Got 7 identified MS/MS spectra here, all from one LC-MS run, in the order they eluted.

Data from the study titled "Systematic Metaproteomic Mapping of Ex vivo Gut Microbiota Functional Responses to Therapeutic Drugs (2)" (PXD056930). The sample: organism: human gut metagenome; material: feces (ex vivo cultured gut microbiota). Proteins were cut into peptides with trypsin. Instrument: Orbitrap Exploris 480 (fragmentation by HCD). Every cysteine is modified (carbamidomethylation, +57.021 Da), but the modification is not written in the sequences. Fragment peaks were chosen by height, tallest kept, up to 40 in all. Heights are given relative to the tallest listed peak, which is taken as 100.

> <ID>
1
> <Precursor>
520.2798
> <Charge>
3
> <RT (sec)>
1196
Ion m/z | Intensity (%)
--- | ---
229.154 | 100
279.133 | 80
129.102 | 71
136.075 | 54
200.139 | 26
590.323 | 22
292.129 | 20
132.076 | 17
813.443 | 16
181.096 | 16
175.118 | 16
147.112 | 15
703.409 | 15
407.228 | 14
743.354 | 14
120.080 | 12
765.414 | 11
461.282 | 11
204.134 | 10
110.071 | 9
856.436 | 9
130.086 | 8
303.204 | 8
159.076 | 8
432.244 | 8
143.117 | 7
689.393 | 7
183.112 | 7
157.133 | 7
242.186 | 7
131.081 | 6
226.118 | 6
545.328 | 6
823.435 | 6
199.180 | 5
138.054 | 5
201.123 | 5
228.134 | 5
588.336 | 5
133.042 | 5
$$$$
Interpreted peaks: y1 +R (175.118); y4 +TGK (461.282); y5 +E (590.323); y6 +I (703.409); b6 (743.354); b7 +I (856.436); b2-H2O++ (120.080)
Shortlist:
1. KQVEEEIIETGKR (fairly confident)

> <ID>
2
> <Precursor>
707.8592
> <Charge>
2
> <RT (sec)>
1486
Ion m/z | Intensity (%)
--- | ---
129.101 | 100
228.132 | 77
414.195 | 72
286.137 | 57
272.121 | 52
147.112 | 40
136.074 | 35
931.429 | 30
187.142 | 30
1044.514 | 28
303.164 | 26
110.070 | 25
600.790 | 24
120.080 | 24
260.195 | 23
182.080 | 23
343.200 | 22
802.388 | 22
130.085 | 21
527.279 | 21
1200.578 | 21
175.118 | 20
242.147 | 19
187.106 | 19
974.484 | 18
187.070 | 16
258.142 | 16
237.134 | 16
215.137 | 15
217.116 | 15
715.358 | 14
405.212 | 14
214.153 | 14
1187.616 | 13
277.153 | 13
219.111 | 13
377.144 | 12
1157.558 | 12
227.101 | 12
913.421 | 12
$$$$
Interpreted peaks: y1 +K (147.112); y2 +I (260.195); y7 (715.358); y8 +S (802.388); y9 +E (931.429); y10 +I (1044.514); b3 +VGD (272.121); y1-NH3 (130.085); y9-H2O (913.421); a2 (129.101)
Shortlist:
1. VGDVIESGPDADIK (confident)

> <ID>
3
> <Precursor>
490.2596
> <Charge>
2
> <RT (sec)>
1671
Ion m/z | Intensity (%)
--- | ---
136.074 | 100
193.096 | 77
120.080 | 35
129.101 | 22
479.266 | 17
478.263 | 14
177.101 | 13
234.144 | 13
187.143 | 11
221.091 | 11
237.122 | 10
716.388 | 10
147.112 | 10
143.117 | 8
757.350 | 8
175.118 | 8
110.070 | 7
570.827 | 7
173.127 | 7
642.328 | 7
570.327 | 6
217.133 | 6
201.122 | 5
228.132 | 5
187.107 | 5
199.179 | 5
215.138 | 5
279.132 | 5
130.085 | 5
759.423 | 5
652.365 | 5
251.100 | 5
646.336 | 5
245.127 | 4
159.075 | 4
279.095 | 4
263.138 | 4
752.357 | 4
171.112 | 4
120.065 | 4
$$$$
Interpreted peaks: y1 +K (147.112); y6 (646.336); y7 +L (759.423); b2 +GY (221.091); y1-H2O (129.101); y1-NH3 (130.085); a2 (193.096); internal VA-CO (143.117); internal VA (171.112); Y immonium (136.074)
Shortlist:
1. GYLDDVAVK (fairly confident)

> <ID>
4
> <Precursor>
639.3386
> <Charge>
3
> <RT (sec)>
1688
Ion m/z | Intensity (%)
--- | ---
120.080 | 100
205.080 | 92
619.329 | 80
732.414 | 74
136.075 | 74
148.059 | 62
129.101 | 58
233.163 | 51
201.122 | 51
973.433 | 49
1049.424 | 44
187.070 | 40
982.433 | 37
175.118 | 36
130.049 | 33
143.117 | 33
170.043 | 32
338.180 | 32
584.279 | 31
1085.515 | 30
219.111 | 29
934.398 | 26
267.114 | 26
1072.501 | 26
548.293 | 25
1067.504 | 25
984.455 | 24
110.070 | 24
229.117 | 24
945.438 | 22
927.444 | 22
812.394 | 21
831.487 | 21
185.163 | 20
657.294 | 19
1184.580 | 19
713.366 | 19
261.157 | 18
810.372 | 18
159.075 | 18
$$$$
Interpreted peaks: y1 +R (175.118); y4 +MNK (548.293); y5 +A (619.329); y6 +I (732.414); y7 +V (831.487); b8 (927.444); b10 +GT (1085.515); b11 +V (1184.580); b10-H2O (1067.504); b11-NH3++ (584.279)
Shortlist:
1. VNDREVVDGTVIAMNKR (fairly confident)

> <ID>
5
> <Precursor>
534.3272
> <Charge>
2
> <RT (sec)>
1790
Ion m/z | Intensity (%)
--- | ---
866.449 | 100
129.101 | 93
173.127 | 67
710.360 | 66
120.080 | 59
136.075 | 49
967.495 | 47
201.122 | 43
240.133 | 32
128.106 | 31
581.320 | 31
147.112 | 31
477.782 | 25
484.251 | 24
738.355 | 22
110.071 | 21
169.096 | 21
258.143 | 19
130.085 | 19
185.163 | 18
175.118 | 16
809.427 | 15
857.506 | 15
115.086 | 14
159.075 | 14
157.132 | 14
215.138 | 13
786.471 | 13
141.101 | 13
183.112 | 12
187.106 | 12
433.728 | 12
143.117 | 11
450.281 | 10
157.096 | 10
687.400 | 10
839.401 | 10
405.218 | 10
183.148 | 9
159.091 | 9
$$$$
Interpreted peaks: y1 +K (147.112); y6 (687.400); y7 +V (786.471); y8 +A (857.506); y9++ +P (477.782); y1-H2O (129.101); y1-NH3 (130.085); y2-H2O (258.143); a2 (183.148)
Shortlist:
1. IPAVQAIVEK (fairly confident)

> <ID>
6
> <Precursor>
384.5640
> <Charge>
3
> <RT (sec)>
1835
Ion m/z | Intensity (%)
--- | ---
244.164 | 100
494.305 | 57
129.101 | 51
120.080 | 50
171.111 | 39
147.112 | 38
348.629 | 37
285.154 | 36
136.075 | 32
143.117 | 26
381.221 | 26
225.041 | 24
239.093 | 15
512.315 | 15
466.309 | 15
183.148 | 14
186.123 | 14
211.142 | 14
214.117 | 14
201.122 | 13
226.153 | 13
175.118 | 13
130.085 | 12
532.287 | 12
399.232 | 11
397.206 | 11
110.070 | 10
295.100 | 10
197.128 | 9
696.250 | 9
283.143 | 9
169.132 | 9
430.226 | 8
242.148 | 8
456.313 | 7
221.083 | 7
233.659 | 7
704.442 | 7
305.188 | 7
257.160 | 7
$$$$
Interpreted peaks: y1 +K (147.112); y2 +P (244.164); y4 +AD (430.226); b3 +ELR (399.232); b4 +I (512.315); b5++ +P (305.188); y1-H2O (129.101); y1-NH3 (130.085); y2-H2O (226.153); b3-H2O (381.221); b4-H2O (494.305); b6-H2O (704.442); internal PLAD (397.206)
Shortlist:
1. ELRIPLADPK (confident)

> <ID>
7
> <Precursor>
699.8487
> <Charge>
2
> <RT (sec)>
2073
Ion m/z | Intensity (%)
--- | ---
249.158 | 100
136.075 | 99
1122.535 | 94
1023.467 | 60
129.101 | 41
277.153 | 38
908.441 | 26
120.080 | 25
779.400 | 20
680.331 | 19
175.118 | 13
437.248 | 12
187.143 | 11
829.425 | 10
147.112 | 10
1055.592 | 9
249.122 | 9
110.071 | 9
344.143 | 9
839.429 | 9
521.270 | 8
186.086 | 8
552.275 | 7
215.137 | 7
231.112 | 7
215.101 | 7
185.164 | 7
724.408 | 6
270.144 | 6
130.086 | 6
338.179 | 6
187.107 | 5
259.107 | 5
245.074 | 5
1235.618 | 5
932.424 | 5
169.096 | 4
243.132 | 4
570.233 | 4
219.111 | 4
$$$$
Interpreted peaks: y1 +R (175.118); y2 +Y (338.179); y3 +V (437.248); y4 +D (552.275); y5 +Q (680.331); y6 +V (779.400); y7 +E (908.441); y8 +D (1023.467); y9 +V (1122.535); y10 +I (1235.618); b2 +YI (277.153); a2 (249.158); internal VD-CO (187.107); internal VD (215.101); internal DE (245.074); internal VDE (344.143); Y immonium (136.075)
Shortlist:
1. YIVDEVQDVYR (confident)